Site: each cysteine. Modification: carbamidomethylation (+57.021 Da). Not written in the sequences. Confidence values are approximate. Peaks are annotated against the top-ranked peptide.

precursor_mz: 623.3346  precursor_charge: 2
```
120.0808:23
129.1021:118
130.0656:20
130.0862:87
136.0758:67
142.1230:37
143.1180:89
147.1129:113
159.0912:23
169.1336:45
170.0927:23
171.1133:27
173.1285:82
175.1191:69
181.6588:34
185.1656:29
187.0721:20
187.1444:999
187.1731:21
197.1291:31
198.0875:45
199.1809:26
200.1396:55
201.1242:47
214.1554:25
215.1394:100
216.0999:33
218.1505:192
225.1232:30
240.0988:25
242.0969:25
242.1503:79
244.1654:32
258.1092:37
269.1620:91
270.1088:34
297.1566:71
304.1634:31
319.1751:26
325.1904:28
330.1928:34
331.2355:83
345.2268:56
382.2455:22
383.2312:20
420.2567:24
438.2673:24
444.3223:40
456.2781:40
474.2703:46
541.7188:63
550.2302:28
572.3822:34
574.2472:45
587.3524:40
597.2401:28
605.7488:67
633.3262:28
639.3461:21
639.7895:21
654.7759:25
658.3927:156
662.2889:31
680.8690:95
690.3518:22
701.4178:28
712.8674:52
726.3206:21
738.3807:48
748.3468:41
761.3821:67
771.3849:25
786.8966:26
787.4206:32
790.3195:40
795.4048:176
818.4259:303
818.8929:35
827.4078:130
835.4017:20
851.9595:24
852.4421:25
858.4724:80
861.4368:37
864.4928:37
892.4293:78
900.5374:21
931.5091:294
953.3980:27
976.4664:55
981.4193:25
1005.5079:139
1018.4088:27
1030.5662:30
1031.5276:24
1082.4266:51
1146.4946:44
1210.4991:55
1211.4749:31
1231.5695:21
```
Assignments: 175.1191 [y1], 198.0875 [b3-H2O], 216.0999 [b3], 297.1566 [b4-H2O], 345.2268 [y3], 474.2703 [y4], 587.3524 [y5], 658.3927 [y6], 818.4259 [y7], 931.5091 [y8], 1030.5662 [y9]
Proposed peptide: GGTVLCAIEVAR - confident
Modified residues: only the fixed ones | Chemical formula: C52H92N16O17S | Theoretical neutral mass: 1244.6547 Da | Precursor mass error: -0.0 ppm | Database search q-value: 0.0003 | Protein: UTP--glucose-1-phosphate uridylyltransferase (galU, O05576) | Residues: 159-170 | Residues the ladder does not order: G1-T3, V10-A11
Looks chimeric with: TLNDM[Oxidation]RQEYEQLIAK (3+, m/z 623.31): 147.1129 [y1], 215.1394 [b2], 218.1505 [y2], 331.2355 [y3], 444.3223 [y4], 572.3822 [y5], 864.4928 [y7]

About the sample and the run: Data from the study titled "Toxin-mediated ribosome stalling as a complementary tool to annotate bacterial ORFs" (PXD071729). Biological source: Mycobacterium tuberculosis H37Rv. The protease used was trypsin. MS/MS acquired on Orbitrap Eclipse.